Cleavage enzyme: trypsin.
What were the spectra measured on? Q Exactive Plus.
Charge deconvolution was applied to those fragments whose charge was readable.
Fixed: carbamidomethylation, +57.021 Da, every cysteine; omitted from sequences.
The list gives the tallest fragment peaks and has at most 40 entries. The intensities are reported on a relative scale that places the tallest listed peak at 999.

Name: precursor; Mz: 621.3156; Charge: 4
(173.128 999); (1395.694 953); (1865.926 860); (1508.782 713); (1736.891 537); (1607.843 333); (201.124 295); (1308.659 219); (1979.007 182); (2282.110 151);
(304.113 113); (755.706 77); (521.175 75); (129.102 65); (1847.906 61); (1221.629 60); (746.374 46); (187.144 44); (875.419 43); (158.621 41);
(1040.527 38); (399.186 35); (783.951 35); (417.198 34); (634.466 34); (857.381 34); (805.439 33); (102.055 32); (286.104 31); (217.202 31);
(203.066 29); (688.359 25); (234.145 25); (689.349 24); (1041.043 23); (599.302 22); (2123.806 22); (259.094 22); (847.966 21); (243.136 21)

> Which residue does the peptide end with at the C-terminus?
Lysine (K)

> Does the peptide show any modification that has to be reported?
None to report.

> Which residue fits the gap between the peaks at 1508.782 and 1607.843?
The step is 99.061; valine (V) has residue mass 99.068 and matches it.

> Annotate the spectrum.
102.055 = Imm-E; 129.102 = y1-H2O; 173.128 = a2; 201.124 = b2; 203.066 = int. SD; 234.145 = y2; 259.094 = int. EE; 286.104 = int. SDT-H2O; 304.113 = int. SDT; 417.198 = int. LSDT; 599.302 = b6-H2O; 689.349 = y13-H2O^2+; 746.374 = y14-NH3^2+; 857.381 = b8-H2O; 875.419 = b17^2+; 1040.527 = y19^2+; 1221.629 = y11; 1308.659 = y12; 1395.694 = y13; 1508.782 = y14; 1607.843 = y15; 1736.891 = y16; 1847.906 = y17-H2O; 1865.926 = y17; 1979.007 = y18; 2282.110 = y21

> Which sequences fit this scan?
SLSDTLEEVLSSSGEKSKEELSK (confidence 0.99)

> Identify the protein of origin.
Uncharacterized protein YqjD (yqjD, P64583), residues 16 to 38.

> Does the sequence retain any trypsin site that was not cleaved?
After K16 and K18; 2 in total.

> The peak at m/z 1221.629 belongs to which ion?
m/z 1221.629 is assigned as y11, that is, the last 11 residues (SGEKSKEELSK), charge 1+.

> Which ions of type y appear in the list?
y2, y11, y12, y13, y14, y15, y16, y17, y18, y19 and y21.